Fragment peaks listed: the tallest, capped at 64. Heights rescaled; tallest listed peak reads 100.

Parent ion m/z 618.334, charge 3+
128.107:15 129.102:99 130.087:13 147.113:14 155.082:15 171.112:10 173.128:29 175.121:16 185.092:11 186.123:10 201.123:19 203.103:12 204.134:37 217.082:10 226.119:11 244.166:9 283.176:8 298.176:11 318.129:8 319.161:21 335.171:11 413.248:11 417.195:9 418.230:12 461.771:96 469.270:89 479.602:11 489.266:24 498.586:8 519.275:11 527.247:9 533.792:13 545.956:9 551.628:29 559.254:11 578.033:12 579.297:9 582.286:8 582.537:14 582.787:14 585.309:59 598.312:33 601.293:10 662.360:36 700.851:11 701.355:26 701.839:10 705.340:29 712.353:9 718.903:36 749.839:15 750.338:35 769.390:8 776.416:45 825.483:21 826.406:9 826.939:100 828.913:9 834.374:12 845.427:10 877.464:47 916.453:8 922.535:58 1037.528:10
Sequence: VTTDLKEEPRTAHSLR (confidence 99%)
Mods: none | Formula: C78H133N25O27 | Explained intensity: 40% | Bonds covered: 10 of 15 | Protein match: Myotubularin-related protein 13 (Sbf2, E9PXF8) | Protein positions: 1690-1705 | Protein's organism: Mus musculus | Neutral mass: 1851.980 Da
Fragment matches: a2 (173.128), y1 (175.121), b2 (201.123), int. TTD (318.129), b4 (417.195), y8++ (469.270), y9++ (533.792), y14+++ (551.628), b10++ (585.309), y10++ (598.312), y11++ (662.360), y12++ (718.903), y13++ (776.416), y14++ (826.939), y15++ (877.464)

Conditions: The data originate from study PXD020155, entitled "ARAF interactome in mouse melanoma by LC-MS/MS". The biological material was derived from Mus musculus. Recorded for this sample: strain: NRAS-mutated mouse melanoma cells; material: cultured melanoma cells; medium: HAM F-12 with 10% fetal bovine serum; extract: anti-ARAF immunoprecipitation, on-bead tryptic digest. The protein sample was treated with trypsin for digestion. The measurements used Q Exactive HF-X as the mass spectrometer and HCD for fragmentation.